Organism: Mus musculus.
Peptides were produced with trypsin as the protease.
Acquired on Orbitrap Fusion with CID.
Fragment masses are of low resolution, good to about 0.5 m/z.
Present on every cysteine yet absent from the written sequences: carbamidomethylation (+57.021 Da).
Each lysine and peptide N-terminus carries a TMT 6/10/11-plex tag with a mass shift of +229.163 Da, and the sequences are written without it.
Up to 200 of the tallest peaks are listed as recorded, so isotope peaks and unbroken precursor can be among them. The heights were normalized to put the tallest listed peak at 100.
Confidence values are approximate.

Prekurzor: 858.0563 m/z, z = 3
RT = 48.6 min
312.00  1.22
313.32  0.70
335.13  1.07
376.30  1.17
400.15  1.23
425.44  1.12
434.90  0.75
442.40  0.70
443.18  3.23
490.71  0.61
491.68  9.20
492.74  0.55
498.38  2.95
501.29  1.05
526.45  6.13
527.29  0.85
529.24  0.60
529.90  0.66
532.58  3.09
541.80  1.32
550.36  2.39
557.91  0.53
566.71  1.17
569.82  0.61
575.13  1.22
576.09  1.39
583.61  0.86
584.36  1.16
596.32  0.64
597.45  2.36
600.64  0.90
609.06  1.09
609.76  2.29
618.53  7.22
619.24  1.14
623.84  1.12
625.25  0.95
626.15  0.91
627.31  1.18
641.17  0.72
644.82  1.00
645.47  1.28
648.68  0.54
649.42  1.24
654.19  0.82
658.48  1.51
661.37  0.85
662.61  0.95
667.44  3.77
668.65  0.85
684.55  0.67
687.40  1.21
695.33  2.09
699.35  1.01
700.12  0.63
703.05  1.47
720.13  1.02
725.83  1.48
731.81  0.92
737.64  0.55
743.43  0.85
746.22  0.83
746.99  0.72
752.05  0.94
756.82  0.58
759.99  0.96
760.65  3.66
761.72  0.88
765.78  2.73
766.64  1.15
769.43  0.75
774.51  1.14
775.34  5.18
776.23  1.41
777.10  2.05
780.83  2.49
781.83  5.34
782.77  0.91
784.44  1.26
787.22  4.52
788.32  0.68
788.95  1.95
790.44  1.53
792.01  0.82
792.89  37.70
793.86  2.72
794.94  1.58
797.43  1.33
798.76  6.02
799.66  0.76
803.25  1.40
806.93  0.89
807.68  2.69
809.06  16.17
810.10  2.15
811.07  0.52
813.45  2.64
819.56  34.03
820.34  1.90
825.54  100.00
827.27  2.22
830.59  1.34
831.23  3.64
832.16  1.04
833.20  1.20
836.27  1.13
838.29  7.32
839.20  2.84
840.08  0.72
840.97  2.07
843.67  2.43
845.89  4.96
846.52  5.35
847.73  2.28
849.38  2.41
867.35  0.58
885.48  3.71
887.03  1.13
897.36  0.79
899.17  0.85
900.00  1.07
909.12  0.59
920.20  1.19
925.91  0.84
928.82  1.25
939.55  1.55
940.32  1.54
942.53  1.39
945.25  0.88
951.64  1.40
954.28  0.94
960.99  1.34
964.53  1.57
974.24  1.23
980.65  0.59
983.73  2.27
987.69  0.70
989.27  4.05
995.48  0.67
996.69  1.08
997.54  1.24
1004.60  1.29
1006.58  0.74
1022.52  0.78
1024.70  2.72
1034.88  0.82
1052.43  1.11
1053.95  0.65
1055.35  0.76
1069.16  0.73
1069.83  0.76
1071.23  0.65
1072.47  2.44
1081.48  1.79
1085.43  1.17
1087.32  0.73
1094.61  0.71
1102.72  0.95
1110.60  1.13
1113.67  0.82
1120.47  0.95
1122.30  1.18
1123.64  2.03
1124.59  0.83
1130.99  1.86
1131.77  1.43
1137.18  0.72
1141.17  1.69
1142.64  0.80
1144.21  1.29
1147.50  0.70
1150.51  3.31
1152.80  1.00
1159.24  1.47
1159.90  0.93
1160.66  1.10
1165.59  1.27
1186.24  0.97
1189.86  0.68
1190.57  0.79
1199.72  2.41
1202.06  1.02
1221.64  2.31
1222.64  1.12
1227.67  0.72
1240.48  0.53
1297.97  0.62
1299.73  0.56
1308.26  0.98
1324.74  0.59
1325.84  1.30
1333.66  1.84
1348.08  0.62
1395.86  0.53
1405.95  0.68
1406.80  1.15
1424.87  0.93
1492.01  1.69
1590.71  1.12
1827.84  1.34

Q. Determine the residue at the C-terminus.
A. The residue is arginine (R).

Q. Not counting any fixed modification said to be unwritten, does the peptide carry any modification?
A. Yes (phosphorylation on S3 and phosphorylation on S14).

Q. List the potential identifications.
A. AQS(+79.97)VSLEGSAPSPS(+79.97)PTHTHHR (90%)

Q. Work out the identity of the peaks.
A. 443.18 y(7)++; 498.38 b(3)-H3PO4+; 526.45 y(9)-H3PO4++; 550.36 y(4)+; 597.45 b(4)-H3PO4+; 609.76 y(10)-H2O++; 695.33 b(4)+; 765.78 y(14)-H2O++; 825.54 parent-H3PO4+++; 885.48 y(7)+; 983.73 b(8)-H3PO4+; 989.27 y(18)++; 1072.47 y(19)++; 1199.72 b(20)++; 1221.64 b(10)-H2O+; 1222.64 b(10)-H2O+ iso1